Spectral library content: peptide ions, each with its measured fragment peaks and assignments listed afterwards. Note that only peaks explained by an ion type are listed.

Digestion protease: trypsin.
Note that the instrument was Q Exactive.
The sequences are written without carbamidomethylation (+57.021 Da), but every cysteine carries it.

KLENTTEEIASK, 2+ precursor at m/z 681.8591
(101.108,4) a1
(102.055,6) Imm-E
(129.102,100) y1-H2O
(130.086,7) y1-NH3
(147.113,26) y1
(216.134,5) y2-H2O
(224.175,6) b2-H2O
(234.144,35) y2
(242.186,12) b2
(305.182,34) y3
(353.216,5) b3-H2O
(371.232,4) b3
(418.267,16) y4
(468.246,4) b4-NH3
(473.229,4) b8^2
(569.290,6) b5-NH3
(672.849,6) parent-H2O^2
(673.352,23) parent-NH3^2
(676.351,5) y6
(777.397,12) y7
(878.437,5) y8
(945.453,29) b8
(992.483,17) y9
(1058.532,13) b9
(1104.504,5) y10-NH3
(1121.529,34) y10
(1129.566,6) b10
(1216.586,4) b11
(1234.609,21) y11
Estimated confidence: 0.99